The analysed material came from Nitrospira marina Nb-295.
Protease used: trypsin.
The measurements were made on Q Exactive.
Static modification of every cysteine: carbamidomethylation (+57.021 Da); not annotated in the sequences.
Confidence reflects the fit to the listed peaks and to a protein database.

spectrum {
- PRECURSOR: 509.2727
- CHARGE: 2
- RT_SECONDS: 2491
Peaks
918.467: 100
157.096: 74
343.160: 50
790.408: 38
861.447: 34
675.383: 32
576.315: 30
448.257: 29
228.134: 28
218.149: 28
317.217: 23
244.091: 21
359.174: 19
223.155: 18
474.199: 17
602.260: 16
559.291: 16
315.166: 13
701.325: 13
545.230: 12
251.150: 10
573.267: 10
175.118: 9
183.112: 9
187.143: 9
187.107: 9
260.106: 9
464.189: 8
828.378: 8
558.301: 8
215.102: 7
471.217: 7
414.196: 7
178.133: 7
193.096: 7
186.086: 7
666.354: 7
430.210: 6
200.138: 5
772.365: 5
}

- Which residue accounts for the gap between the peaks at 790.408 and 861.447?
  The gap comes to 71.039. The residue that fits is alanine (A), residue mass 71.037.

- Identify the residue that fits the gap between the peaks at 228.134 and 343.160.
  The distance between the peaks is 115.026, which fits the residue mass of asparagine (N) with deamidation, 115.027.

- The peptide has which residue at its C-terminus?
  Lysine, K.

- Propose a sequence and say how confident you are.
  * VGAN[+0.9840]VQMVAK (99%)

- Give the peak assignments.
  218.149 y2 | 317.217 y3 | 448.257 y4 | 576.315 y5 | 675.383 y6 | 790.408 y7 | 861.447 y8 | 918.467 y9 | 157.096 b2 | 228.134 b3 | 343.160 b4 | 701.325 b7 | 559.291 y5-NH3 | 200.138 a3 | 315.166 a4 | 187.107 internal N[+0.9840]V-CO | 215.102 internal N[+0.9840]V | 244.091 internal GAN[+0.9840] | 260.106 internal QM | 359.174 internal VQM | 414.196 internal AN[+0.9840]VQ | 430.210 internal QMVA | 474.199 internal N[+0.9840]VQM

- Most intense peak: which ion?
  Assignment for m/z 918.467: y9, i.e. the last 9 residues (GANVQMVAK), charge 1+.

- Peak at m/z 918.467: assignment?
  Identity of m/z 918.467: y9 - the last 9 residues (GANVQMVAK), charge 1+.